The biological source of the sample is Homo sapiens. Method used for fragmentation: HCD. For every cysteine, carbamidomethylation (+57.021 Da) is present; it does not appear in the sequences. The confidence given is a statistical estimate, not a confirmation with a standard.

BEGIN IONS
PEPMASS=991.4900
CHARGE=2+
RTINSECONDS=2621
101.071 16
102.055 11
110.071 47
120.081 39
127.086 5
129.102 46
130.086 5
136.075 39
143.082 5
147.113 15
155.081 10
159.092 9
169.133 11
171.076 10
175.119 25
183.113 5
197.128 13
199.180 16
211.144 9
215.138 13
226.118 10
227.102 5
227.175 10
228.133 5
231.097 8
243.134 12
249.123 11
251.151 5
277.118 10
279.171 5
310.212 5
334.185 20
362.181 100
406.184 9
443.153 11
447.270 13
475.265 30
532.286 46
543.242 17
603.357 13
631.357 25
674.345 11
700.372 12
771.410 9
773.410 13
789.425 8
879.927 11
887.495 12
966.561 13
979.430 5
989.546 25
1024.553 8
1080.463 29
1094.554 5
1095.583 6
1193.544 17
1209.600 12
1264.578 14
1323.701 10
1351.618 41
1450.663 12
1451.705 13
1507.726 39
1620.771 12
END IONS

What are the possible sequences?
[Gln->pyro-Glu]-QLHLGVSAITCYLHACR
Estimated confidence: secure, 99%
Next best: none found

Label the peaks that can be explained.
imm Q = 101.071, imm H = 110.071, imm Y = 136.075, y1 = 175.119, a2 = 197.128, internal-IT = 215.138, internal-LH = 251.151, a3 = 334.185, b3 = 362.181, y3 = 406.184, a4 = 447.270, b4 = 475.265, b5 = 532.286, y4 = 543.242, a6 = 603.357, b6 = 631.357, b7-H2O = 700.372, b8-H2O = 771.410, b8 = 789.425, y7 = 979.430, y8 = 1080.463, y9 = 1193.544, y10 = 1264.578, y11 = 1351.618, y13 = 1507.726, y14 = 1620.771

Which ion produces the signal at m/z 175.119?
The peak at m/z 175.119 comes from y1, that is, the last residue (R), charge 1+.